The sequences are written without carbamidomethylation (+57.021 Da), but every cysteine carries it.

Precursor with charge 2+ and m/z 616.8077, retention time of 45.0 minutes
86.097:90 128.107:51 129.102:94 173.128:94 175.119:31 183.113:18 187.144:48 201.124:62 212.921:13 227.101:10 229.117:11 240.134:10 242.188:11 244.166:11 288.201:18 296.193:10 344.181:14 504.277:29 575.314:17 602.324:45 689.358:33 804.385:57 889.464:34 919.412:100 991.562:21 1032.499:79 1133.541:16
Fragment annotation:
- 175.119: y1 +R
- 288.201: y2 +I
- 504.277: y4 +SE
- 575.314: y5 +A
- 689.358: y6 +N
- 804.385: y7 +D
- 919.412: y8 +D
- 1032.499: y9 +L
- 1133.541: y10 +T
- 201.124: b2 +VT
- 183.113: b2-18
- 173.128: a2
- 229.117: internal LD
- 86.097: Imm-L/I
Sequences that fit:
1) VTLDDNASEIR, secure
PTMs: none
Monoisotopic mass: 1231.6044 Da
Share of listed intensity explained: 64%
Cleavages seen: 9 of 10
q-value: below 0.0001
Protein: Succinate--CoA ligase [ADP-forming] subunit beta (sucC, A0AAD3X1V0)

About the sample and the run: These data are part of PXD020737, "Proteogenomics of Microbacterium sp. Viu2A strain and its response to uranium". Species of origin: Microbacterium sp. Conditions of this sample: strain: Viu2A. Proteolysis was carried out with trypsin. The mass spectrometer used for acquisition was Q Exactive HF.